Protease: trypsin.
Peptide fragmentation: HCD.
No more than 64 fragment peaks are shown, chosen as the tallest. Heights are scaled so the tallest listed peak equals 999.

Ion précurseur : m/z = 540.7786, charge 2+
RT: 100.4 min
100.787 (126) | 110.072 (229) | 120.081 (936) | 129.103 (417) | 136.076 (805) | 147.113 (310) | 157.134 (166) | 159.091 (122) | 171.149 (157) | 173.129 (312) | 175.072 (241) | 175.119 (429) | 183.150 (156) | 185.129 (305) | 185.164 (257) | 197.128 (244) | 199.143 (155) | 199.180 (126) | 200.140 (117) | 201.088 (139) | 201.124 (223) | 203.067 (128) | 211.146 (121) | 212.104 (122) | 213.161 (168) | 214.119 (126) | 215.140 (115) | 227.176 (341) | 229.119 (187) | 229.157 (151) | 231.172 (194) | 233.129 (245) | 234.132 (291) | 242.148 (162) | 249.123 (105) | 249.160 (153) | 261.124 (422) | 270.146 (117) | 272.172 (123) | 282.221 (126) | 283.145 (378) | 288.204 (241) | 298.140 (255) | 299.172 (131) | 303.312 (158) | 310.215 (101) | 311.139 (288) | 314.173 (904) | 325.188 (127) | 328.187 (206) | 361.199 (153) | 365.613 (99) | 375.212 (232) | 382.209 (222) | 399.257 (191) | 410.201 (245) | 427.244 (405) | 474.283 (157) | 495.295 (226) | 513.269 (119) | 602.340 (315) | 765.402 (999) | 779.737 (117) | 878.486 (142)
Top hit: DSIYQLWR
Certainty: very high
Molecular formula: C50H73N13O14 | Calculated monoisotopic mass: 1079.5400 Da | Precursor error: +2.5 ppm | Order not fixed by the main ion series: D1-S2
Assigned peaks: 136.076: imm Y; 159.091: imm W; 175.072: a2; 175.119: y1; 203.067: b2; 298.140: b3-H2O; 361.199: y2; 474.283: y3; 602.340: y4; 765.402: y5; 878.486: y6